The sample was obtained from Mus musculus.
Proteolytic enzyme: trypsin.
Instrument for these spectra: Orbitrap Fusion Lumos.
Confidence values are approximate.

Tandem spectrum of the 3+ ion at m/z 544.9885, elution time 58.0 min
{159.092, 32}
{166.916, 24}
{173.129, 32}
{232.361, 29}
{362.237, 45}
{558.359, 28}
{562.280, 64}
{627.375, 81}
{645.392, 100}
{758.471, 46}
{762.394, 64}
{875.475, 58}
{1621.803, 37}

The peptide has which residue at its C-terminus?
R = arginine.

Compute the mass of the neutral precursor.
It comes to 1631.944 Da, via (m/z − 1.00728) × 3.

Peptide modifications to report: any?
Yes - a TMTpro tag on the N-terminus.

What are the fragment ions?
ion	m/z
y4+	562.28
y6+ +SL	762.39
y7+ +L	875.48
b1+ +(+304.21)-G	362.24
b3+ +PV	558.36
b4+ +S	645.39
b5+ +L	758.47
b4-H2O+	627.38
immonium W	159.09

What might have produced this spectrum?
(+304.21)-GPVSLLSLWSNR
Estimated probability: 0.99